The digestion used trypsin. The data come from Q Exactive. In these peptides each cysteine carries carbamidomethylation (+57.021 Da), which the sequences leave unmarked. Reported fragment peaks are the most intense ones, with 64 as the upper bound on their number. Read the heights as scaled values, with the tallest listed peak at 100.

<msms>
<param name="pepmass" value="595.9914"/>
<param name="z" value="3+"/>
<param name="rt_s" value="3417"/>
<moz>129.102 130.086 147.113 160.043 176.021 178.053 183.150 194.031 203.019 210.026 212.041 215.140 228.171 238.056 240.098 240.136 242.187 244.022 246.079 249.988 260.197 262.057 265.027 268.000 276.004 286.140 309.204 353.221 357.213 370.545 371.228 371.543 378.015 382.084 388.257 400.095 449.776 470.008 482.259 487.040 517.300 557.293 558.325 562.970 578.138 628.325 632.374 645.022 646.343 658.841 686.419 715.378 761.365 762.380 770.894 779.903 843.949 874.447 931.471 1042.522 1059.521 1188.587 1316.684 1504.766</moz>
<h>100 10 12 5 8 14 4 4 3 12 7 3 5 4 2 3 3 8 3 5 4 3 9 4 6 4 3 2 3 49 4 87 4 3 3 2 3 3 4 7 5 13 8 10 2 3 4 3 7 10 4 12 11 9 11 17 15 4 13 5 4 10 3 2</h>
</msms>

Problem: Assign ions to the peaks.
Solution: 147.113 [y1 +K]; 260.197 [y2 +L]; 388.257 [y3 +Q]; 517.300 [y4 +E]; 646.343 [y5 +E]; 761.365 [y6 +D]; 874.447 [y7 +L]; 931.471 [y8 +G]; 1059.521 [y9 +Q]; 1188.587 [y10 +E]; 1316.684 [y11 +K]; 658.841 [y11 2+]; 715.378 [y12 2+ +L]; 779.903 [y13 2+ +E]; 843.949 [y14 2+ +K]; 562.970 [y14 3+]; 228.171 [b2 +VK]; 357.213 [b3 +E]; 129.102 [y1-H2O]; 130.086 [y1-NH3]; 242.187 [y2-H2O]; 371.228 [y3-NH3]; 628.325 [y5-H2O]; 1042.522 [y9-NH3]; 770.894 [y13-H2O 2+]; 286.140 [int. GLD]

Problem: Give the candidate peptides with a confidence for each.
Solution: VKELKEQGLDEEQLK [almost certain]